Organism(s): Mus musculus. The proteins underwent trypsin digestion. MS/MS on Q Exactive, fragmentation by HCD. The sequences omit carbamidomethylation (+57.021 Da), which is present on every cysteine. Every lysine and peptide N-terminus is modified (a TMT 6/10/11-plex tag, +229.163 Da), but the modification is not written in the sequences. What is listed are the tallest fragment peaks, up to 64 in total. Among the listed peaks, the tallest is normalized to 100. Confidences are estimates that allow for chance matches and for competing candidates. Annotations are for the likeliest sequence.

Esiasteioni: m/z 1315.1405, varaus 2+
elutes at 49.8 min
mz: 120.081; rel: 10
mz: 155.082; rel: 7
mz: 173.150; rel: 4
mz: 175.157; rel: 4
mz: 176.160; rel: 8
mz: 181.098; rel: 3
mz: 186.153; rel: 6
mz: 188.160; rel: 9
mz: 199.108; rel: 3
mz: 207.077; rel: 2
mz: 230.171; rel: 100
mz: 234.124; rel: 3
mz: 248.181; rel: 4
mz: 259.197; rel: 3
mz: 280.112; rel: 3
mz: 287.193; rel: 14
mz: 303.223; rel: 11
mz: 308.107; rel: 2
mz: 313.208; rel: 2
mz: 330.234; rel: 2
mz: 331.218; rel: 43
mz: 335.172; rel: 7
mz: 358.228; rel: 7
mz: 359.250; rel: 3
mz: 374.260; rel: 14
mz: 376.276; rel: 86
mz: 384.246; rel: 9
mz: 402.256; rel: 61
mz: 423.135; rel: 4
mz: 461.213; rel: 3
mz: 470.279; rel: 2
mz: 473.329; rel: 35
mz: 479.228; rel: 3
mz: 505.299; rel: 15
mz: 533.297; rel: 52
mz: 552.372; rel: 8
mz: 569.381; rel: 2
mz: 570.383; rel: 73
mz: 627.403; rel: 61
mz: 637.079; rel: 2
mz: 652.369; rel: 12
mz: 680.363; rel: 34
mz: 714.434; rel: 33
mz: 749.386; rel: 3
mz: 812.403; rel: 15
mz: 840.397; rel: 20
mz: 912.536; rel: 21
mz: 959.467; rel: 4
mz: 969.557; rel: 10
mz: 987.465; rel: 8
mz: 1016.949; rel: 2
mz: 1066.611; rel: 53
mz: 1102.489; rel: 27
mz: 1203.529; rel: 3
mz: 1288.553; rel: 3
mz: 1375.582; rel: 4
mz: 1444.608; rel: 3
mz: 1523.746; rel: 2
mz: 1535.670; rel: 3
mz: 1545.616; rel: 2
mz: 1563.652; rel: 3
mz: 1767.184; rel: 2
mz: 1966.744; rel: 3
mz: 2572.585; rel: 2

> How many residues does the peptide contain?
The peptide has 21 residues.

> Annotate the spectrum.
mz,ion
376.276,y1 +K
473.329,y2 +P
570.383,y3 +P
627.403,y4 +G
714.434,y5 +S
912.536,y7 +PT
969.557,y8 +G
1066.611,y9 +P
331.218,b1 +T
402.256,b2 +A
533.297,b3 +M
680.363,b4 +F
840.397,b5 +C
987.465,b6 +F
1102.489,b7 +D
1288.553,b9 +EG
1375.582,b10 +S
359.250,y1-NH3
552.372,y3-H2O
384.246,b2-H2O
1444.608,b11-H2O
303.223,a1
374.260,a2
505.299,a3
652.369,a4
812.403,a5
959.467,a6
155.082,int PG
181.098,int TP-H2O
199.108,int TP
280.112,int FC-CO
308.107,int FC
423.135,int CFD
120.081,immonium F
230.171,cleaved tag

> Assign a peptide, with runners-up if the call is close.
TAMFCFDEGSSTPGPTSGPPK, probability 99%